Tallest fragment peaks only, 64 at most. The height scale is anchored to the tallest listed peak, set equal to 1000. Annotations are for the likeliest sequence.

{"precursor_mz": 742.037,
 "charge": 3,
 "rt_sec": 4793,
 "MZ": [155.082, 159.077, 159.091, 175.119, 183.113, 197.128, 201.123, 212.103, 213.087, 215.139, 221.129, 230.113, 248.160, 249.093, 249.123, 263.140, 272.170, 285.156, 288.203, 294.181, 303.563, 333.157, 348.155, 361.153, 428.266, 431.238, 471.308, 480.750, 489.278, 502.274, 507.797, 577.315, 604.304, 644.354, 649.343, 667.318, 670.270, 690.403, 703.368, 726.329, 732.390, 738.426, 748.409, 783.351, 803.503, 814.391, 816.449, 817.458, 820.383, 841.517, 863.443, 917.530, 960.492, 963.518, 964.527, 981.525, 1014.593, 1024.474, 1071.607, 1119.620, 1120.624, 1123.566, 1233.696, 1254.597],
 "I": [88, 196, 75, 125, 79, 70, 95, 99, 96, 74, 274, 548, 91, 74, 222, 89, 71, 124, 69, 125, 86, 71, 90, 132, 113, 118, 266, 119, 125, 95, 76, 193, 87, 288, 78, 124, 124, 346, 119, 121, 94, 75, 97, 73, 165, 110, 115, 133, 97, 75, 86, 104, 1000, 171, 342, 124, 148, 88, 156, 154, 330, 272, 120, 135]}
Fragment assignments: 690.403 y6; 577.315 y5; 1071.607 y10; 1014.593 y9; 726.329 b5; 428.266 b3; 917.530 y8; 248.160 y2; 507.797 y9++; 159.091 immonium W; 783.351 b6
Best match: KIWC(+47.98)FGPDGTGPNILTDITK (probable)
Chemical formula: C99H154N24O32S
Calculated monoisotopic mass: 2223.0882 Da
Observed mass: 2223.089 Da
Order taken from the database: K1-W3, C4-F5, P7-T10, N13-I14, T16-I18, T19-K20

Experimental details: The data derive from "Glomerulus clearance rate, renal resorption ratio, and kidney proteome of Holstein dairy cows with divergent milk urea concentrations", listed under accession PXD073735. The analysed material came from Bos taurus. Recorded for this sample: strain: German Holstein; material: kidney cortex and medulla; medium: total mixed ration, 15% crude protein. Cleavage enzyme: trypsin. Instrument = Q Exactive HF.